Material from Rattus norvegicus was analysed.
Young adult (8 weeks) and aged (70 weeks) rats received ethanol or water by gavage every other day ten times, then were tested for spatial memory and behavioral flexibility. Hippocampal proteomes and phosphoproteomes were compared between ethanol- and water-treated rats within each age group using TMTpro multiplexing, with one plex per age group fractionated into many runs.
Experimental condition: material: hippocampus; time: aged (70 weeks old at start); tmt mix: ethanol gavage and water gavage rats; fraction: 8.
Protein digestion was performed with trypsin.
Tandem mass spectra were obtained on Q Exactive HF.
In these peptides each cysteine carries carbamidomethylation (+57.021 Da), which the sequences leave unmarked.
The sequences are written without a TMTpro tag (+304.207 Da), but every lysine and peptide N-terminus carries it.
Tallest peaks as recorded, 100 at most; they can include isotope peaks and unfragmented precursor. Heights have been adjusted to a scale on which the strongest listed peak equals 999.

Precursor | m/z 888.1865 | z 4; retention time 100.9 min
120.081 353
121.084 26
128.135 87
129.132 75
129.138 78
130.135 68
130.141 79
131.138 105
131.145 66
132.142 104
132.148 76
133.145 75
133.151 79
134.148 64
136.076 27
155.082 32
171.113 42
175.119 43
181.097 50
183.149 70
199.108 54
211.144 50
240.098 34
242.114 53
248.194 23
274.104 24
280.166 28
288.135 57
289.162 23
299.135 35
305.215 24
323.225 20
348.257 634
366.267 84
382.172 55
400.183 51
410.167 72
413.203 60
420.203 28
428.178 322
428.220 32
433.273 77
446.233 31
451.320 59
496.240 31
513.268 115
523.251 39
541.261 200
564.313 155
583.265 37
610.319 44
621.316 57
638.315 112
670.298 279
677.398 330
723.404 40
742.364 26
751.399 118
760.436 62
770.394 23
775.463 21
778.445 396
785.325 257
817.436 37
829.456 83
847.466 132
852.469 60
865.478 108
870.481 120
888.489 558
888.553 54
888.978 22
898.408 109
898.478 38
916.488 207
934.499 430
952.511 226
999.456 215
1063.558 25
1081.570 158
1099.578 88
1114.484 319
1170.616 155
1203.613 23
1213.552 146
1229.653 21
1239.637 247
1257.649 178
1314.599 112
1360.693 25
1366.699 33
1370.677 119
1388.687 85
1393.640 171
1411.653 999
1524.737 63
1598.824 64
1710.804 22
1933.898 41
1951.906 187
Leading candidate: QMLTSSFASMPLPGSGEIPTVDTIDSYMNR, 0.99
Modified residues: only the fixed ones
Theoretical neutral mass: 3548.7162 Da
Cleavages seen: 25 of 29
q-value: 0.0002
From protein: High mobility group protein 20A (Hmg20a, A0A8I6ATE6)
Residues: 293-322
Protein's organism: Rattus norvegicus
Fragment matches: 120.081 F immonium | 121.084 F immonium isotope | 128.135 tag reporter | 129.132 tag reporter | 129.138 tag reporter | 130.135 tag reporter | 130.141 tag reporter | 131.138 tag reporter | 131.145 tag reporter | 132.142 tag reporter | 132.148 tag reporter | 133.145 tag reporter | 133.151 tag reporter | 134.148 tag reporter | 136.076 Y immonium | 155.082 PG internal | 171.113 PT-CO internal | 175.119 y1 | 181.097 PT-H2O internal | 183.149 PL-CO internal | 199.108 PT internal | 211.144 PL internal | 242.114 PGS internal | 274.104 SGE internal | 289.162 y2 | 299.135 PGSG internal | 305.215 intact tag | 413.203 PTVD internal | 420.203 y3 | 428.178 PGSGE internal | 433.273 b1 | 541.261 PGSGEI internal | 564.313 b2 | 583.265 y4 | 670.298 y5 | 677.398 b3 | 760.436 b4-H2O | 778.445 b4 | 785.325 y6 | 847.466 b5-H2O | 865.478 b5 | 898.408 y7 | 934.499 b6-H2O | 952.511 b6 | 999.456 y8 | 1081.570 b7-H2O | 1099.578 b7 | 1114.484 y9 | 1170.616 b8 | 1213.552 y10 | 1229.653 a9 | 1239.637 b9-H2O | 1257.649 b9 | 1314.599 y11 | 1360.693 a10 | 1370.677 b10-H2O | 1388.687 b10 | 1393.640 y12-H2O | 1411.653 y12 | 1524.737 y13 | 1598.824 b12 | 1710.804 y15 | 1933.898 y18-H2O | 1951.906 y18